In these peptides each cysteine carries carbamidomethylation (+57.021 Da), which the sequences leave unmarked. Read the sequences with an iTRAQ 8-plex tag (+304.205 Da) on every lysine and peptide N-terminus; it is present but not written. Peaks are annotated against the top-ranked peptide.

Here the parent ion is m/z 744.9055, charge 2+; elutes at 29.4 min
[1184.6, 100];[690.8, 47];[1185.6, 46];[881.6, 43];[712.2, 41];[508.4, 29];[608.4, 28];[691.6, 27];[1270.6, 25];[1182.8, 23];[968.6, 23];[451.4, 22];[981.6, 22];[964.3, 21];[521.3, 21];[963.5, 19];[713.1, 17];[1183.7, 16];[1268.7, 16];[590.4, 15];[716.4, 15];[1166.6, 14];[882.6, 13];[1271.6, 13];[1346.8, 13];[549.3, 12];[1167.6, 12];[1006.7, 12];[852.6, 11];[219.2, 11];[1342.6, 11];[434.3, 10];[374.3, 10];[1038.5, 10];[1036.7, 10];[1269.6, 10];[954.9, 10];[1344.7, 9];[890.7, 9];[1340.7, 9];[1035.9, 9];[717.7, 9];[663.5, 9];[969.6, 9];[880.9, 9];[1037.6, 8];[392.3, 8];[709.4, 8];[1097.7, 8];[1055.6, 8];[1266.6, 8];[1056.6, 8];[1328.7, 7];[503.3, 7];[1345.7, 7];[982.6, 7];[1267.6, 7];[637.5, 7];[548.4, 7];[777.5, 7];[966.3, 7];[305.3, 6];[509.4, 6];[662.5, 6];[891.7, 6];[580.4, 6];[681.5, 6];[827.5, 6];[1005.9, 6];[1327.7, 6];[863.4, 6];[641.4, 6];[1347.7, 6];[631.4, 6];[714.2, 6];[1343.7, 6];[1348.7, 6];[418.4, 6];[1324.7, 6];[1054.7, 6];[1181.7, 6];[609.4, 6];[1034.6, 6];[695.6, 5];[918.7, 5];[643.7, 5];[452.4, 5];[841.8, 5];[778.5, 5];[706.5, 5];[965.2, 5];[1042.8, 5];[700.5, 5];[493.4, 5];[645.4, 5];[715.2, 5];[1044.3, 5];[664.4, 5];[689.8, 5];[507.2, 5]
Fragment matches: 451.4 [y_1 +K], 508.4 [y_2 +G], 637.5 [y_3 +E], 881.6 [y_5 +PF], 968.6 [y_6 +S], 1097.7 [y_7 +E], 549.3 [y_7++], 392.3 [b_1 +S], 521.3 [b_2 +E], 608.4 [b_3 +S], 852.6 [b_5 +PF], 981.6 [b_6 +E], 1038.5 [b_7 +G], 434.3 [y_1-NH3], 863.4 [y_5-H2O], 503.3 [b_2-H2O], 590.4 [b_3-H2O], 963.5 [b_6-H2O], 493.4 [a_2], 580.4 [a_3], 452.4 [y_1 isotope], 509.4 [y_2 isotope], 609.4 [b_3 isotope], 882.6 [y_5 isotope], 969.6 [y_6 isotope], 982.6 [b_6 isotope]
Proposed peptide: SESPFEGK (probable)
Monoisotopic mass: 1487.8081 Da; Precursor error: -7.8 ppm; Intensity explained: 30%; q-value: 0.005; Source protein: Microtubule-associated protein 1B (Map1b, P15205); Residues: 1418-1425; Precursor neutral mass: 1487.796 Da

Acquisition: Sampled organism(s): Rattus rattus. Recorded for this sample: material: INS-1E insulinoma cells; strain: INS-1E. For digestion, trypsin was used. Instrument: LTQ Orbitrap Velos (fragmentation by CID). Fragment masses are of low resolution, good to about 0.5 m/z.